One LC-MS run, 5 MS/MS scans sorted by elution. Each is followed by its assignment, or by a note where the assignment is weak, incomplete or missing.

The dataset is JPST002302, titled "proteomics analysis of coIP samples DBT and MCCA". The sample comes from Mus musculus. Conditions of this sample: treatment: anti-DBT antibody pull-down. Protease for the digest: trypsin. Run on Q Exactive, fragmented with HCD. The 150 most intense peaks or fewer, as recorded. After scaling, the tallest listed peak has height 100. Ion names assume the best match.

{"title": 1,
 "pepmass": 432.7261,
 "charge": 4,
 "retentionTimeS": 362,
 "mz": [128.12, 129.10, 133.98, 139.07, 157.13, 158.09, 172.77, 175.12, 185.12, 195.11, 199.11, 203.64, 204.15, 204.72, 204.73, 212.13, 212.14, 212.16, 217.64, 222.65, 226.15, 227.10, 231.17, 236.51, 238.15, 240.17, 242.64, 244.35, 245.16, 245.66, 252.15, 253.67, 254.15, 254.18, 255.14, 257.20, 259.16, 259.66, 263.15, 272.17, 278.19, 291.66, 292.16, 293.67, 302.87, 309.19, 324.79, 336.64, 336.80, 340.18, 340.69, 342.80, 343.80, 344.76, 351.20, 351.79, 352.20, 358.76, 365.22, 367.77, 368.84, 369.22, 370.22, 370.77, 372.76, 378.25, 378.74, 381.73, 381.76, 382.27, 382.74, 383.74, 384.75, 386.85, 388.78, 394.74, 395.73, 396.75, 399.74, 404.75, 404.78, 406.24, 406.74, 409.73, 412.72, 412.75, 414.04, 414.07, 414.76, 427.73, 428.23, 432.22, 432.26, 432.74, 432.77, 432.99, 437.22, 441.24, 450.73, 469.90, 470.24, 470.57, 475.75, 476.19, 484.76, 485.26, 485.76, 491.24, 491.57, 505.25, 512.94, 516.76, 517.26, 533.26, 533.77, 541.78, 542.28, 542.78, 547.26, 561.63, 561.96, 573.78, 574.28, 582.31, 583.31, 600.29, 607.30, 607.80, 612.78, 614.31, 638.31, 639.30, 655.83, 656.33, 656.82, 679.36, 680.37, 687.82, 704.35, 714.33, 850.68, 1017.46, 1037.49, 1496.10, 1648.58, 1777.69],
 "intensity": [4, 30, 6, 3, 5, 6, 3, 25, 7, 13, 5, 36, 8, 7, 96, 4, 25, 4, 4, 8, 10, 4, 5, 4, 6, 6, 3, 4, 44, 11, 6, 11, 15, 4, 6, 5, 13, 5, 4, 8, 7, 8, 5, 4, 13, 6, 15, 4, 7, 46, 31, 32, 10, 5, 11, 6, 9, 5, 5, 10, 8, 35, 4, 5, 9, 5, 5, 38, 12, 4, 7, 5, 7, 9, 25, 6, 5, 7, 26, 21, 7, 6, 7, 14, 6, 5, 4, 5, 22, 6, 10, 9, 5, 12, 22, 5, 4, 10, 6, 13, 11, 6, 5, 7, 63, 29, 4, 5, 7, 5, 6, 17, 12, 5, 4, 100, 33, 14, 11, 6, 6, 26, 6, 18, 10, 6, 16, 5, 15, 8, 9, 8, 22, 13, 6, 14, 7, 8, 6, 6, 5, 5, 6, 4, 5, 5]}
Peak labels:
ion	m/z
b2++	129.10
y1-NH3	158.09
y1	175.12
y3++	185.12
b4-NH3++	217.64
b4++	226.15
b2-NH3	240.17
y2-NH3	255.14
b2	257.20
y2	272.17
b6-NH3++	340.18
b6-NH3++ isotope	340.69
y3-NH3	352.20
y3	369.22
y3 isotope	370.22
y9-CH4SO++	484.76
y9-CH4SO++ isotope	485.26
y9-CH4SO++ 2nd isotope	485.76
y13+++	491.24
y13+++ isotope	491.57
y9++	516.76
y9++ isotope	517.26
y10-CH4SO++	541.78
y10-CH4SO++ isotope	542.28
y10-CH4SO++ 2nd isotope	542.78
y10++	573.78
y10++ isotope	574.28
y11-CH4SO++	607.30
y11-CH4SO++ isotope	607.80
y6	614.31
y11++	639.30
y12-CH4SO++	655.83
y12-CH4SO++ isotope	656.33
y12-CH4SO++ 2nd isotope	656.82
b6-NH3	679.36
b6-NH3 isotope	680.37
y12++	687.82
Sequence: KKPPMNSM(ox)R(me2)GGMPPR
ID confidence: 0.80
Other contenders: KKPPMNSMR(me2)GGM(ox)PPR (confidence 0.05); something else (confidence 0.15)
The doubt is over which residue is modified.

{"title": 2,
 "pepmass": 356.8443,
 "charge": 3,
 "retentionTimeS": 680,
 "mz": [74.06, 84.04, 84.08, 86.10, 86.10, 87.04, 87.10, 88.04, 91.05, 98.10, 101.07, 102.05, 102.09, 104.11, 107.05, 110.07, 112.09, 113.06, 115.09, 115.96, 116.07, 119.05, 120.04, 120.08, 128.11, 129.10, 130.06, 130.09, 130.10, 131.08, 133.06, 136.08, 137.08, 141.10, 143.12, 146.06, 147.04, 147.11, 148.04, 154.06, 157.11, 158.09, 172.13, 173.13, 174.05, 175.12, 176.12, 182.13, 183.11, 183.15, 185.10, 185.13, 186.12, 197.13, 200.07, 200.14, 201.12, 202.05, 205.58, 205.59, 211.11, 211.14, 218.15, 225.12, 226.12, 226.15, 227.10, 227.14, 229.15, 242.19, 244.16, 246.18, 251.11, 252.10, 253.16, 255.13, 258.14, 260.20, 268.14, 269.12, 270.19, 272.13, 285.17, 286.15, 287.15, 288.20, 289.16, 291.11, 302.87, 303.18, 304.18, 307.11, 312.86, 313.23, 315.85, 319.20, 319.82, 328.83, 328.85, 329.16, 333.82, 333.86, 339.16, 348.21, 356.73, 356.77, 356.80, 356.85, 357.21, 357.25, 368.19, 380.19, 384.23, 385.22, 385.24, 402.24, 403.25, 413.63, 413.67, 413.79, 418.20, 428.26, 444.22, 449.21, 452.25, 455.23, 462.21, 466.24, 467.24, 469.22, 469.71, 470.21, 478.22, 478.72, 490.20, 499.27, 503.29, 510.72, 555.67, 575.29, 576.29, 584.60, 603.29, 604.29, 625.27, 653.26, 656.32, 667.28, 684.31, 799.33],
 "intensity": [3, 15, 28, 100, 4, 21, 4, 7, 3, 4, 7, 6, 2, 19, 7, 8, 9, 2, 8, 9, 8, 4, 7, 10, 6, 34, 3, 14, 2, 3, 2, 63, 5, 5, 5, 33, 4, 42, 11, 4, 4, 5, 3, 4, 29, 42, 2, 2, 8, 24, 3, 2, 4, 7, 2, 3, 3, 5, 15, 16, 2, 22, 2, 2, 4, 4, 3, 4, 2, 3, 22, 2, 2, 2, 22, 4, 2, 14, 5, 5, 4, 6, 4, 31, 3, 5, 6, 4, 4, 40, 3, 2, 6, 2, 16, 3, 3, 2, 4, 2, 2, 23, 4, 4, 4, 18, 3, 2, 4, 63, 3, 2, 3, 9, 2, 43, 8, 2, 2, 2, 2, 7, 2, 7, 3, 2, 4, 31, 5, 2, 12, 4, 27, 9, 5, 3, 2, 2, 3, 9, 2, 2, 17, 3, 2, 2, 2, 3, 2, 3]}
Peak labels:
ion	m/z
immonium Q-NH3	84.04
immonium L/I	86.10
immonium L/I isotope	87.10
immonium D	88.04
immonium Q	101.07
immonium R-NH3	112.09
immonium Y	136.08
immonium Y isotope	137.08
y1-H2O	157.11
y1-NH3	158.09
y1	175.12
y1 isotope	176.12
b2-NH3	253.16
b2	270.19
y2-H2O	285.17
y2-NH3	286.15
y2-NH3 isotope	287.15
y2	303.18
y2 isotope	304.18
precursor+++	356.85
b3-NH3	368.19
b3	385.22
y3-NH3	449.21
y3	466.24
y3 isotope	467.24
y6-H2O++	469.22
y6-NH3++	469.71
y6-NH3++ isotope	470.21
y6++	478.22
y6++ isotope	478.72
internal RDW(diox)	490.20
a4	575.29
a4 isotope	576.29
b4	603.29
b4 isotope	604.29
internal RDW(diox)Y	653.26
y4-NH3	667.28
y4	684.31
y5	799.33
Sequence: IRDW(diox)YQR
ID confidence: 0.90
Bonds covered: 6 of 6
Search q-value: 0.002

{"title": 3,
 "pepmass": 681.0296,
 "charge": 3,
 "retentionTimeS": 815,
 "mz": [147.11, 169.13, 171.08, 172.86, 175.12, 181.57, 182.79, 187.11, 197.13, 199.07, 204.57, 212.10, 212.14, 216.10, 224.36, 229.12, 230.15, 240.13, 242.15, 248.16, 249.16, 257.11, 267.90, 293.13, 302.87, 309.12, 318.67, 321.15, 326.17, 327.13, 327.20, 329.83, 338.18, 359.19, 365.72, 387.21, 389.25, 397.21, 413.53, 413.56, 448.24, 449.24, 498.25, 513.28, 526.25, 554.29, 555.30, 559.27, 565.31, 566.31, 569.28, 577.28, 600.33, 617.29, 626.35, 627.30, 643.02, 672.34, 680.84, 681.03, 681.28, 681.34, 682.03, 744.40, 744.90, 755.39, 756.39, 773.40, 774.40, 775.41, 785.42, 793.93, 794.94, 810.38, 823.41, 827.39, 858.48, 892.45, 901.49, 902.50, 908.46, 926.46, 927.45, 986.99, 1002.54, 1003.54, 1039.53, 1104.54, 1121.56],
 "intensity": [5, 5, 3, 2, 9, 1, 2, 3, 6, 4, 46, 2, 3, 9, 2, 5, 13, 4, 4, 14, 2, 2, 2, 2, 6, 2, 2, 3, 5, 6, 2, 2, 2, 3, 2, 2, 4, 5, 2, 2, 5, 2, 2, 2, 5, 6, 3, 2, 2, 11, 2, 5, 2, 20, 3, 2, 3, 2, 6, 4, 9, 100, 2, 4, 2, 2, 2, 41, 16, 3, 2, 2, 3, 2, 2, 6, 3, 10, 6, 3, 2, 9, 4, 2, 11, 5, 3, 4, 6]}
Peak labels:
ion	m/z
y1	147.11
internal PV-CO	169.13
a2	171.08
internal PV	197.13
b2	199.07
internal VE	229.12
y2-H2O	230.15
y2	248.16
y2 isotope	249.16
b3-H2O	309.12
internal PVE	326.17
b3	327.13
internal TKP	327.20
y3-H2O	359.19
y7++	387.21
internal PVEA	397.21
y4	448.24
y4 isotope	449.24
internal PVEAE	526.25
b5	554.29
b5 isotope	555.30
y5-H2O	559.27
y5	577.28
internal PVEAET	627.30
precursor+++	681.03
y14++	744.40
y14++ isotope	744.90
y7-H2O	755.39
y7	773.40
y7 isotope	774.40
y7 2nd isotope	775.41
y15-NH3++	785.42
y15++	793.93
b8	827.39
y8	901.49
y8 isotope	902.50
b9	926.46
b9 isotope	927.45
y9	1002.54
y9 isotope	1003.54
b10	1039.53
Sequence: (+26)-DGQKVESGVLTKPVEAETK
ID confidence: 0.85
Other contenders: something else (confidence 0.15)
Bonds covered: 13 of 18
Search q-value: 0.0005

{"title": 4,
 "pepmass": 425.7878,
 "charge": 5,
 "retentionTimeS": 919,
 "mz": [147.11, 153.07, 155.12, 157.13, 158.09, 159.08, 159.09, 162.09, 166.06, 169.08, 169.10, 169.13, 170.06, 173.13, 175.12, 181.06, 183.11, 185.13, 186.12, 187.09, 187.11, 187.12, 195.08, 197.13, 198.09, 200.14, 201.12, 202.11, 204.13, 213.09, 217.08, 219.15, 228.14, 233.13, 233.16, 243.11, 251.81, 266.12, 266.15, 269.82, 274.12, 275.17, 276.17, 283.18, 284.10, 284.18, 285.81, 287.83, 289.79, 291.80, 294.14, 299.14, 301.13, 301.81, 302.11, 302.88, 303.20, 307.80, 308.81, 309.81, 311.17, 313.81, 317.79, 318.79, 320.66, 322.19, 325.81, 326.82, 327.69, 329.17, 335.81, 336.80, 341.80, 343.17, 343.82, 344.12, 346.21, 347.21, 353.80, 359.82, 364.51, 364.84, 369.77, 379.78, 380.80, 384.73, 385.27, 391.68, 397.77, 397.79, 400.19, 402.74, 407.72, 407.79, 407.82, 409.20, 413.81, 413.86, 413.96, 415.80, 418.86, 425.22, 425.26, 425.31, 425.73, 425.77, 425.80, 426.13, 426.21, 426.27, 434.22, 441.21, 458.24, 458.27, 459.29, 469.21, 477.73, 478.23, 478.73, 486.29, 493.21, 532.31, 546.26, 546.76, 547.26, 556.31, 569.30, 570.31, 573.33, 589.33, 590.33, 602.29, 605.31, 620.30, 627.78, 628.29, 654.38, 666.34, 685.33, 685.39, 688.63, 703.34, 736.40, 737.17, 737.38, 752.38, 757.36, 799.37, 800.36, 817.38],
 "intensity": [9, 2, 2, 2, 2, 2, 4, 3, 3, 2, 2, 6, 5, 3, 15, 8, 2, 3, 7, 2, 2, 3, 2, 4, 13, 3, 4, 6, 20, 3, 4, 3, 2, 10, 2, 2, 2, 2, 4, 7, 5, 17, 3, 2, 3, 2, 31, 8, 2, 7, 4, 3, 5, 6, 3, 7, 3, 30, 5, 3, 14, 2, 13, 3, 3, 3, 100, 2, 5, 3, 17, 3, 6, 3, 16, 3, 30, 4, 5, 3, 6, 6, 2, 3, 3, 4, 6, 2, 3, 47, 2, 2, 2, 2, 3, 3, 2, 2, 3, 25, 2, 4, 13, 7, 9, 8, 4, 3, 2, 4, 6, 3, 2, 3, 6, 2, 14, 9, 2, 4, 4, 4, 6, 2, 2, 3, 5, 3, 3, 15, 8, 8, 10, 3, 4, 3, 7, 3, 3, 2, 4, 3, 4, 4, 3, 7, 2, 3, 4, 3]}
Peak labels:
ion	m/z
y1-NH3	158.09
immonium W	159.09
y1	175.12
a2	274.12
b2-H2O	284.10
b2	302.11
y8+++	364.51
y8+++ isotope	364.84
y6-H2O++	400.19
y6++	409.20
y9+++	418.86
y7-NH3++	469.21
y7++	477.73
y7++ isotope	478.23
y7++ 2nd isotope	478.73
y8++	546.26
y8++ isotope	546.76
y8++ 2nd isotope	547.26
y9++	627.78
y9++ isotope	628.29
y6-H2O	799.37
y6-NH3	800.36
y6	817.38
Sequence: DWQNYYYHHQQDRDR via the M+1 peak
ID confidence: 0.80
Other contenders: something else (confidence 0.20)

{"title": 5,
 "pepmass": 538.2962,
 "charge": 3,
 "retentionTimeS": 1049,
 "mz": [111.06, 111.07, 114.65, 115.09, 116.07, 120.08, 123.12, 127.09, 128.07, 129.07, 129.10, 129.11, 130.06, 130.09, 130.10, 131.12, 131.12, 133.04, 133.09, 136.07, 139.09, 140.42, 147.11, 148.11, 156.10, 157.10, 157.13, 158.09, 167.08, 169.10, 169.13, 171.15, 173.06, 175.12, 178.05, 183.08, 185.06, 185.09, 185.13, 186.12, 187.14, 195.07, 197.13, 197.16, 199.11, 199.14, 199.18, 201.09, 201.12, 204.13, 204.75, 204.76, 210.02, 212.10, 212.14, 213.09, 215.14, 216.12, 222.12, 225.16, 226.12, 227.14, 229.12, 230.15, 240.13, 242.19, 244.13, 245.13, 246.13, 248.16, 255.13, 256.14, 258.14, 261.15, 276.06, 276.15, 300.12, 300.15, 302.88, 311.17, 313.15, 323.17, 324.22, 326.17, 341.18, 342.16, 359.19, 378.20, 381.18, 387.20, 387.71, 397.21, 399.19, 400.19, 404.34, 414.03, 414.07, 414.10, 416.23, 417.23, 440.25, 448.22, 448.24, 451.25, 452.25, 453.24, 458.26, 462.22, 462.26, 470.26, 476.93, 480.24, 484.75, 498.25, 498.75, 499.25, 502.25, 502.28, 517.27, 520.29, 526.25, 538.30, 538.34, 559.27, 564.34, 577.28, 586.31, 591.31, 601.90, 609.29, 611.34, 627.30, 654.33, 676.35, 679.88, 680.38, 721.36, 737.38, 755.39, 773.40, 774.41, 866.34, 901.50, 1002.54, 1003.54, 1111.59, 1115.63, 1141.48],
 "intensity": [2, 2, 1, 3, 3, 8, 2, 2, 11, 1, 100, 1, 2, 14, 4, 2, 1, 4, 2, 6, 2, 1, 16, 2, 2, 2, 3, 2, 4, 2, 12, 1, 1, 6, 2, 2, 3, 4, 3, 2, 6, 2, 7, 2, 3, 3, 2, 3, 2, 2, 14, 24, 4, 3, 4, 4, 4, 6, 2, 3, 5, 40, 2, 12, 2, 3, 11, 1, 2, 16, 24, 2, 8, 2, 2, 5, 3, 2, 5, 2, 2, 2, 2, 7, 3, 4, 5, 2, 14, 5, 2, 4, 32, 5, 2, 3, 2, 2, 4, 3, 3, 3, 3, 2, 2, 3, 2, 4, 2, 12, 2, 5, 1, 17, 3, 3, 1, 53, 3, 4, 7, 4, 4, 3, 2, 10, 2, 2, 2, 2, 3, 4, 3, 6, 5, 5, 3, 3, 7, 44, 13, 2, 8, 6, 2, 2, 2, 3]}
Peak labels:
ion	m/z
y2-NH3++	116.07
y1-H2O	129.10
y1-NH3	130.09
y1	147.11
y1 isotope	148.11
internal SGV-H2O	226.12
a2	227.14
y2-H2O	230.15
internal SGV	244.13
internal SGV isotope	245.13
y2	248.16
b2	255.13
b2 isotope	256.14
internal VEA	300.15
internal PVE	326.17
b3	342.16
y3-H2O	359.19
y7-H2O++	378.20
b4-H2O	381.18
y7++	387.20
y7++ isotope	387.71
internal PVEA	397.21
b4	399.19
b4 isotope	400.19
y4	448.24
y8++	451.25
a5	470.26
b5-H2O	480.24
b5	498.25
b5 isotope	499.25
internal PVEAE	526.25
precursor+++	538.30
y5-H2O	559.27
y5	577.28
b6	611.34
internal PVEAET	627.30
y6	676.35
y13++	679.88
y13++ isotope	680.38
y7-H2O	755.39
y7	773.40
y7 isotope	774.41
y8	901.50
y9	1002.54
y9 isotope	1003.54
y10	1115.63
Sequence: (+26)-VESGVLTKPVEAETK
ID confidence: 0.90
Bonds covered: 12 of 14
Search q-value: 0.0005